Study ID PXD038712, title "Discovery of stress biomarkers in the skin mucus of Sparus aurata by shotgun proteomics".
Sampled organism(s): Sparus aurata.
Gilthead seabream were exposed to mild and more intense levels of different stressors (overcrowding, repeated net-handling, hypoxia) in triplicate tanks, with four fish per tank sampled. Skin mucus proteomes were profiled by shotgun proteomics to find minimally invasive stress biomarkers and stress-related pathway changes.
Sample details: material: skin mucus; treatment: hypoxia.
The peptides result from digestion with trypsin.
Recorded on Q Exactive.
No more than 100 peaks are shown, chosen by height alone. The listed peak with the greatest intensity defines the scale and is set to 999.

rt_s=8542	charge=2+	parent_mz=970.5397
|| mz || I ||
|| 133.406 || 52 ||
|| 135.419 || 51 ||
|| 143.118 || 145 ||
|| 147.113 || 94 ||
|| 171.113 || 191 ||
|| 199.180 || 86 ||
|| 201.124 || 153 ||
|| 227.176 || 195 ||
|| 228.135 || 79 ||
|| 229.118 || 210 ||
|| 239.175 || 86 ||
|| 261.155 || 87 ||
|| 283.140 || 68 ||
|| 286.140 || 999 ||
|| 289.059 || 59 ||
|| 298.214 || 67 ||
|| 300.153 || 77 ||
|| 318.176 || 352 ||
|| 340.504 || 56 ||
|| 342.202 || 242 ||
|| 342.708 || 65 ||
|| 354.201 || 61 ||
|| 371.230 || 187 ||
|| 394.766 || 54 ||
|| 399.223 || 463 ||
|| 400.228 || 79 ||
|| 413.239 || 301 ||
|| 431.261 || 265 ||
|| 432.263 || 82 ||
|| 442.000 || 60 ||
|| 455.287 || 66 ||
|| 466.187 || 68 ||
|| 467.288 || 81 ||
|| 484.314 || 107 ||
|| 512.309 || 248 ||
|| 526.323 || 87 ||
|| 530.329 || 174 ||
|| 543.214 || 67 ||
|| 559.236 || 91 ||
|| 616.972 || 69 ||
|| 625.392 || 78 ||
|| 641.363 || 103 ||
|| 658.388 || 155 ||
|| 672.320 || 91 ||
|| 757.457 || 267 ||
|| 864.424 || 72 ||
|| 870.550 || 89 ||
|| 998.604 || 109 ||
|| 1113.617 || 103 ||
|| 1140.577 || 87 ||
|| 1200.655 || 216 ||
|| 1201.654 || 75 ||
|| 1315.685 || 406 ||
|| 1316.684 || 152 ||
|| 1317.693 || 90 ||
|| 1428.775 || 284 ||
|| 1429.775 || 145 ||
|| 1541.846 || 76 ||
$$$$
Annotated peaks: y1 +K (147.113), y2 +N (261.155), y3 +G (318.176), y4 +L (431.261), y5 +V (530.329), y6 +Q (658.388), y7 +V (757.457), y9 +QI (998.604), y10 +D (1113.617), y11 +S (1200.655), y12 +D (1315.685), y13 +L (1428.775), y14 +L (1541.846), b2 +AV (171.113), b3 +D (286.140), b4 +L (399.223), b5 +L (512.309), b6 +L (625.392), y6-NH3 (641.363), a2 (143.118), a4 (371.230), a5 (484.314), internal LL-CO (199.180), internal DL-CO (201.124), internal LL (227.176), internal VQ (228.135), internal DL (229.118), internal DLL (342.202), internal DLLL (455.287), b4 isotope (400.228), y4 isotope (432.263), y11 isotope (1201.654), y12 isotope (1316.684), y12 2nd isotope (1317.693), y13 isotope (1429.775)
Hits:
1) AVDLLLDSDQIVQVLGNK (confident, 99%)
Modifications: none
Theoretical neutral mass: 1939.0626 Da
Precursor error: +1.2 ppm
Cleavages seen: 15 of 17
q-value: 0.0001
Protein match: Peroxiredoxin-5 (PRDX5, G0T336)
Protein positions: 135-152
Organism: Sparus aurata
Measured neutral mass: 1939.065 Da
Order taken from the database: A1-V2, Q10-I11